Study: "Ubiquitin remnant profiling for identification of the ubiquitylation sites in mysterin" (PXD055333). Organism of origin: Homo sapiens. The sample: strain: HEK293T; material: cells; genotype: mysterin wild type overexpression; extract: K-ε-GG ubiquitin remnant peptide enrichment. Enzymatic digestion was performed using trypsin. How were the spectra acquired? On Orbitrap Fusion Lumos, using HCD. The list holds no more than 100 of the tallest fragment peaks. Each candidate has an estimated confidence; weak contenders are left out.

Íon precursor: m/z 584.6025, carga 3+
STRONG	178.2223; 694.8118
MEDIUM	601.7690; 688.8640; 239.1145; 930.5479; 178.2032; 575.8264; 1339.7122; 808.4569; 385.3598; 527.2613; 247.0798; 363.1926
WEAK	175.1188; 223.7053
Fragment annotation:
175.1188,y1 +R
363.1926,y5++
601.7690,y9++
694.8118,y10++ +W
Putative peptide: YSIWC(cam)STEHGNK(gg)R
Conf.: highly likely, 90%
Modifications: carbamidomethylation on C5 and a diglycine remnant of ubiquitin on K12
Formula: C74H110N24O24S
Calculated mass: 1750.7846 Da
Mass error: +0.6 ppm
Share of listed intensity explained: 22%
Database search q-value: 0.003
Precursor neutral mass: 1750.786 Da